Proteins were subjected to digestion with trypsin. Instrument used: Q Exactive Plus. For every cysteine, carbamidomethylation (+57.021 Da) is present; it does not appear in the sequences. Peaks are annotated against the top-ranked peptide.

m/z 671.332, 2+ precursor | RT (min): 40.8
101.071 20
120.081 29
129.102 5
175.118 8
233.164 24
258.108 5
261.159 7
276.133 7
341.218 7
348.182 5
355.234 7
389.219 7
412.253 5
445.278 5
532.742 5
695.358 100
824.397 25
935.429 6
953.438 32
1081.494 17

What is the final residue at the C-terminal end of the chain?
Arginine, R.

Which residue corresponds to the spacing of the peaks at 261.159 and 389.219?
The gap is 128.060, which matches glutamine (Q), residue mass 128.059.

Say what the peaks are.
  175.118 y1
  695.358 y6
  348.182 y6(2+)
  824.397 y7
  953.438 y8
  1081.494 y9
  261.159 b2
  389.219 b3
  935.429 y8-H2O
  532.742 y9-NH3(2+)
  233.164 a2
  258.108 int QE
  276.133 int FQ
  101.071 immonium Q
  120.081 immonium F

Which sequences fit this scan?
LFQEEPSAQHR
How sure: confident, 99%

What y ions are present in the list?
y1, y6, y7, y8 and y9.

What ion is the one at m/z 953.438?
m/z 953.438 is due to y8, that is, the last 8 residues (EEPSAQHR), charge 1+.

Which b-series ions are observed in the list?
b2 and b3.

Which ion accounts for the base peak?
Assignment for m/z 695.358: y6, i.e. the last 6 residues (PSAQHR), charge 1+.